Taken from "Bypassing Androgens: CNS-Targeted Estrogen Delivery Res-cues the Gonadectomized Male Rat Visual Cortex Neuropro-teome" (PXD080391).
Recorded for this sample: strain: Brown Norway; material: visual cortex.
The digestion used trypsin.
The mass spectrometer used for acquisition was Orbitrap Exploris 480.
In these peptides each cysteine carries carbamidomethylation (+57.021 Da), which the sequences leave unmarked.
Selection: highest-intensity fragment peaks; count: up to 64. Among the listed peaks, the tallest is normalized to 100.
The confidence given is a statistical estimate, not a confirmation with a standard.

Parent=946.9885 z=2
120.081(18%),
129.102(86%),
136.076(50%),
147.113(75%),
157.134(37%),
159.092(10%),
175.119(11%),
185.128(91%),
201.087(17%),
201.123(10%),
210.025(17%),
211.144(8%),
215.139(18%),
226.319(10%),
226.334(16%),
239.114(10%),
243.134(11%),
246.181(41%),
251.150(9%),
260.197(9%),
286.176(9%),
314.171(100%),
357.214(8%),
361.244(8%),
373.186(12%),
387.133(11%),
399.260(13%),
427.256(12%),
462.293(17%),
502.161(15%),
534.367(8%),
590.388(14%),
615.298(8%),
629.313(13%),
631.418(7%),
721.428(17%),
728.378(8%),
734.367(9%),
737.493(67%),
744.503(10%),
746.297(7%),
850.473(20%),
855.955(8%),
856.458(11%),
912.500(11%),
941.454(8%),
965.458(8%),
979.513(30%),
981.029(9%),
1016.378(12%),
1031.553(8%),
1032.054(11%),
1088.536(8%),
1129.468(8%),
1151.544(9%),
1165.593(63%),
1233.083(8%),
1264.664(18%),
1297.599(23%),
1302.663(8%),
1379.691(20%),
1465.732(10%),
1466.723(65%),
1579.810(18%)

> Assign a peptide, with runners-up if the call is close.
LAEISDVWEEMKTTLK, 99%

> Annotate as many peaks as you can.
y1 147.113
y2 260.197
y3 361.244
y4 462.293
y5 590.388
y6 721.428
y7 850.473
y8 979.513
y9 1165.593
y10 1264.664
y11 1379.691
y12 1466.723
y13 1579.810
b2 185.128
b3 314.171
b4 427.256
b6 629.313
b7 728.378
y1-H2O 129.102
a2 157.134
a3 286.176
a4 399.260
int. AE 201.087
int. IS 201.123
int. TL 215.139
int. EI 243.134
imm(W) 159.092

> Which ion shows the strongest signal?
The ion at m/z 314.171 is b3, corresponding to the first 3 residues (LAE), charge 1+.